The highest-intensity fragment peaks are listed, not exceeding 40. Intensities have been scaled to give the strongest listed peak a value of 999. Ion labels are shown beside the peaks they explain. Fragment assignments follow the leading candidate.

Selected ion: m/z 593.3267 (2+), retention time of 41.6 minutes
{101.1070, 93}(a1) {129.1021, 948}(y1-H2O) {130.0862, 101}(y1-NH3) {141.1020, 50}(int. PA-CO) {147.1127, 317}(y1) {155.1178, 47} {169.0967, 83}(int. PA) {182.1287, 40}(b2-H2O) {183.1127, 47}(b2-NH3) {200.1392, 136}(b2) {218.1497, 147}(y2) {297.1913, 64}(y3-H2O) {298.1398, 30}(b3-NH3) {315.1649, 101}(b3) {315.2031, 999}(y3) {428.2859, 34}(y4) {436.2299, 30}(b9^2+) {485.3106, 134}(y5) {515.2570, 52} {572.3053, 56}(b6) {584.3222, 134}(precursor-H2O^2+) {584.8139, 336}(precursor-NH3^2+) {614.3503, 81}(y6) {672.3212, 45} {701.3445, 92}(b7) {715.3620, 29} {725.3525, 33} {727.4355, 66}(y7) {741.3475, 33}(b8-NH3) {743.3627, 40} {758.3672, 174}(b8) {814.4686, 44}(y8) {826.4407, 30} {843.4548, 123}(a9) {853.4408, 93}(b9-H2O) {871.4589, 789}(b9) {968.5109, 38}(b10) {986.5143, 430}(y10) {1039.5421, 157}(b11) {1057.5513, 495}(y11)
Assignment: KADGSLEGLPAK (99%)
Modifications: none | Calculated mass: 1184.6401 Da | Neutral mass: 1184.639 Da

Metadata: The proteins underwent trypsin digestion. Mass spectrometer: Orbitrap Exploris 480. Fragmentation method: HCD.